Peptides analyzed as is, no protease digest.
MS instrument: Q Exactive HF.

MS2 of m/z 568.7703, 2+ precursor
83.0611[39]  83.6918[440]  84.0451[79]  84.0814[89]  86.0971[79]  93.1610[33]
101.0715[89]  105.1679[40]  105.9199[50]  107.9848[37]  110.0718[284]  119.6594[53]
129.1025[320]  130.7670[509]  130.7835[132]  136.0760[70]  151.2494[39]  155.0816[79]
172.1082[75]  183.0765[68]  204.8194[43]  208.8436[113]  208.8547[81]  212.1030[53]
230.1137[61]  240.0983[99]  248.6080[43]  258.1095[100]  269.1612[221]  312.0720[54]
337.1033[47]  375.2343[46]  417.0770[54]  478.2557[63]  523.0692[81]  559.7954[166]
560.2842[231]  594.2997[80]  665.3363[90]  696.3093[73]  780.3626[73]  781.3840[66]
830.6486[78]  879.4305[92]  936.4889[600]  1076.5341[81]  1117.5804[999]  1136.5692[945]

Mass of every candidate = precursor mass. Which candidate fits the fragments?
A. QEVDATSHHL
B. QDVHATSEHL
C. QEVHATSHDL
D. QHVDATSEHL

QEVDATSHHL, listed as A. Matched fragment ions of the b and y series: 6 for A, 1 for B, 3 for C and 1 for D.

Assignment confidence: very high
Annotated peaks:
immonium H 110.0718
y2 269.1612
b2 258.1095
b2-18 240.0983
y8 879.4305
y6 665.3363
a1 101.0715
y5 594.2997
immonium E-18 84.0451
immonium L/I 86.0971
y7 780.3626
a2 230.1137